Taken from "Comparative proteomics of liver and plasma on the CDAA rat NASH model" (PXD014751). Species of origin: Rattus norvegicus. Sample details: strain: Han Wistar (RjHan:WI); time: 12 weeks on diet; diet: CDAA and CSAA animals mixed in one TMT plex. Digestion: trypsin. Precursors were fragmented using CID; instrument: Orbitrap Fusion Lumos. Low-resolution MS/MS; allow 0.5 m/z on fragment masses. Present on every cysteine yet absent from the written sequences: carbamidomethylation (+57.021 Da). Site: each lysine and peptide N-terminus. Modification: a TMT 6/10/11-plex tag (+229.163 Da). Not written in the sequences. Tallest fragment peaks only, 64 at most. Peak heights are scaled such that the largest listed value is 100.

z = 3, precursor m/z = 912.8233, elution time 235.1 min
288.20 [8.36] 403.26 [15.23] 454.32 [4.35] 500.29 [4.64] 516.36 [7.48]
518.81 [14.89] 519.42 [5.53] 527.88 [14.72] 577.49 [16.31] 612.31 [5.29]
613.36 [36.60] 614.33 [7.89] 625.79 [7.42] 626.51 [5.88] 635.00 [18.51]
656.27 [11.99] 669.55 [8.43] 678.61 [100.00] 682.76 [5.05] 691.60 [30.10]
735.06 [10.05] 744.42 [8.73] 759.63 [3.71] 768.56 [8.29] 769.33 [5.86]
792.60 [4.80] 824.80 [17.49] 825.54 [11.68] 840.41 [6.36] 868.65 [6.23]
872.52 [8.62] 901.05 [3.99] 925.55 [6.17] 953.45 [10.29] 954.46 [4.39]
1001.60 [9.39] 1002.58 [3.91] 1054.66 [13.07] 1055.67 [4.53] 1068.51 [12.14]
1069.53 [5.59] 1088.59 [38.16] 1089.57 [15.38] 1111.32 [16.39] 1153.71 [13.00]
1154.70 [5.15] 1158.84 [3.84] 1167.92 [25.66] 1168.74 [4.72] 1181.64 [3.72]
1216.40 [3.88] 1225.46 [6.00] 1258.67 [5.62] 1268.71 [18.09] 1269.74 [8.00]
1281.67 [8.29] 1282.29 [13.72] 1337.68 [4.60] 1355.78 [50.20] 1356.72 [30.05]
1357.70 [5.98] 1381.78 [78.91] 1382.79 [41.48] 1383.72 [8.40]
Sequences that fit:
* GVNLPNTEVDLPGLSEQDLLDLR [0.99]
Elemental formula: C116[13C]4H199N30[15N]O41
Monoisotopic mass: 2735.4544 Da
Precursor error: -2.3 ppm
Measured neutral mass: 2735.448 Da
Residues whose order the peaks leave open: G1-N3, P5-T7, D18-L19
Identified fragments: 288.20: y_2 | 403.26: y_3 | 516.36: y_4 | 744.42: y_6 | 872.52: y_7 | 1001.60: y_8 | 1088.59: y_9 | 1258.67: y_11 | 1355.78: y_12 | 678.61: y_12^2 | 735.06: y_13^2 | 792.60: y_14^2 | 500.29: b_3 | 613.36: b_4 | 925.55: b_7 | 1054.66: b_8 | 527.88: b_8^2 | 1153.71: b_9 | 577.49: b_9^2 | 1268.71: b_10 | 635.00: b_10^2 | 1381.78: b_11 | 691.60: b_11^2 | 768.56: b_13^2 | 824.80: b_14^2 | 868.65: b_15^2 | 1111.32: b_19^2 | 1167.92: b_20^2 | 1281.67: b_22^2 | 669.55: y_12-H2O^2 | 759.63: b_13-H2O^2 | 1158.84: b_20-H2O^2 | 614.33: b_4 13C | 1002.58: y_8 13C | 1055.67: b_8 13C | 1089.57: y_9 13C | 1154.70: b_9 13C | 1269.74: b_10 13C | 1356.72: y_12 13C | 1382.79: b_11 13C